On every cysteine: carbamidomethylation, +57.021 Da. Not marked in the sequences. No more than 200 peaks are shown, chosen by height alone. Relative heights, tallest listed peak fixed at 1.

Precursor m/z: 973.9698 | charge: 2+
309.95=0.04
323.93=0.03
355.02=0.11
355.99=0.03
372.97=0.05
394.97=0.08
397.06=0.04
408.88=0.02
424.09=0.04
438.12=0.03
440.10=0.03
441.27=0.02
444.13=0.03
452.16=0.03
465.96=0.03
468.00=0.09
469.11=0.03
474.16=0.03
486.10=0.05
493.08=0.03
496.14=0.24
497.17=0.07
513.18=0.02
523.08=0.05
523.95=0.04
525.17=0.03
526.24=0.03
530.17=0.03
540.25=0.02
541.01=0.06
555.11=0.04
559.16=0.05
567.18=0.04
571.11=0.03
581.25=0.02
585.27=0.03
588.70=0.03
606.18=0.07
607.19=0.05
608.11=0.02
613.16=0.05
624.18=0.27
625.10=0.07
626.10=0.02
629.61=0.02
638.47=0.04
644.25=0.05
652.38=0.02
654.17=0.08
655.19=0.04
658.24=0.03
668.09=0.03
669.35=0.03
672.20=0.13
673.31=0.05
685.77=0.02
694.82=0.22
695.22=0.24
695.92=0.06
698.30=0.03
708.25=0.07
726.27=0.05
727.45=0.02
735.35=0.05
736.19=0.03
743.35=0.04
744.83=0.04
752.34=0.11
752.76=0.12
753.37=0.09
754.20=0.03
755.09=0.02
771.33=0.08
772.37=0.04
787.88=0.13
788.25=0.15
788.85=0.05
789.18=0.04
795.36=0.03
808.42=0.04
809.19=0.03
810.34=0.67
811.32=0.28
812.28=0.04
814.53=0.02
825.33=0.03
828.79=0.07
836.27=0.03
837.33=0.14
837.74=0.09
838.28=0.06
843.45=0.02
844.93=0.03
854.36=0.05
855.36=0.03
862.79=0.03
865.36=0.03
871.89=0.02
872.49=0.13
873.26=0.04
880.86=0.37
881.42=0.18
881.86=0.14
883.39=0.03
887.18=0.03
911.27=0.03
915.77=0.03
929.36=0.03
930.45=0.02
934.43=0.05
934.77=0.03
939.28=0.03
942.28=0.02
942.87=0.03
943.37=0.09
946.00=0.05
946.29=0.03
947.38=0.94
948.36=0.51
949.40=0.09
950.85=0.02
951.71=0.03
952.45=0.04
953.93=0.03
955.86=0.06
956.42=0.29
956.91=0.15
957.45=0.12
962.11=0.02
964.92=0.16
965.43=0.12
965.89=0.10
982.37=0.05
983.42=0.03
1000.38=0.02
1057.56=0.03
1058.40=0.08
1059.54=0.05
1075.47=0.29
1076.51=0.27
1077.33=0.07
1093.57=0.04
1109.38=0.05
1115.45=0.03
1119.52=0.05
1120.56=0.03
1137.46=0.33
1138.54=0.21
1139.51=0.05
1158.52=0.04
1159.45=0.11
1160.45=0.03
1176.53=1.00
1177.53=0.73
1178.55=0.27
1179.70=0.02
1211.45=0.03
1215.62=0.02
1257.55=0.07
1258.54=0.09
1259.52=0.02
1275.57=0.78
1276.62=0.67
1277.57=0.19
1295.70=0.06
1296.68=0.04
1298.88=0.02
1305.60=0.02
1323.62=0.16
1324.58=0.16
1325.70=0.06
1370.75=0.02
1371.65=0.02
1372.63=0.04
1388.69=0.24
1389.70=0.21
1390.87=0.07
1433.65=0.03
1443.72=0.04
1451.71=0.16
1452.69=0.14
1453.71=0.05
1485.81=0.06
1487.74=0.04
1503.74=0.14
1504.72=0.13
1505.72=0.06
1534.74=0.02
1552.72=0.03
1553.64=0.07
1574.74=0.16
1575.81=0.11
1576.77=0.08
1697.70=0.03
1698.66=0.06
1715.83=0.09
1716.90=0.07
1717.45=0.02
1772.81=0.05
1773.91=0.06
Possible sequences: {"GESVADIVTQHWQTYGR": "very strong"}
Modifications: none
Chemical formula: C85H127N25O28
Theoretical neutral mass: 1945.9282 Da
Precursor error: -1.6 ppm
Explained intensity: 62%
Cleavages seen: 15 of 16
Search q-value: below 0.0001
Precursor neutral mass: 1945.925 Da
Residues whose order the peaks leave open: G1-E2
Fragment assignments: 355.02 (b4-18) | 355.99 (b4-18 M+1) | 444.13 (b5) | 496.14 (y4) | 497.17 (y4 M+1) | 559.16 (b6) | 624.18 (y5) | 625.10 (y5 M+1) | 644.25 (a7) | 654.17 (b7-18) | 655.19 (b7-18 M+1) | 672.20 (b7) | 673.31 (b7 M+1) | 694.82 (y11^2) | 752.34 (y12^2) | 771.33 (b8) | 772.37 (b8 M+1) | 787.88 (y13^2) | 810.34 (y6) | 811.32 (y6 M+1) | 837.33 (y14^2) | 854.36 (b9-18) | 855.36 (b9-18 M+1) | 872.49 (b9) | 880.86 (y15^2) | 929.36 (y7-18) | 947.38 (y7) | 948.36 (y7 M+1) | 964.92 (prec-18^2) | 1000.38 (b10) | 1058.40 (y8-17) | 1059.54 (y8-17 M+1) | 1075.47 (y8) | 1119.52 (b11-18) | 1137.46 (b11) | 1138.54 (b11 M+1) | 1158.52 (y9-18) | 1159.45 (y9-17) | 1160.45 (y9-17 M+1) | 1176.53 (y9) | 1177.53 (y9 M+1) | 1257.55 (y10-18) | 1258.54 (y10-17) | 1259.52 (y10-17 M+1) | 1275.57 (y10) | 1276.62 (y10 M+1) | 1305.60 (b12-18) | 1323.62 (b12) | 1324.58 (b12 M+1) | 1388.69 (y11) | 1389.70 (y11 M+1) | 1433.65 (b13-18) | 1451.71 (b13) | 1452.69 (b13 M+1) | 1503.74 (y12) | 1504.72 (y12 M+1) | 1534.74 (b14-18) | 1552.72 (b14) | 1574.74 (y13) | 1575.81 (y13 M+1) | 1697.70 (b15-18) | 1715.83 (b15) | 1716.90 (b15 M+1) | 1772.81 (b16) | 1773.91 (b16 M+1)

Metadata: The sample originates from Rhizobium cf. leguminosarum. Sample conditions: material: whole cell lysate; treatment: sulfoquinovose. Protein digestion was performed with trypsin. Instrument: LTQ Orbitrap Elite, CID. Low-resolution MS/MS; allow 0.5 m/z on fragment masses.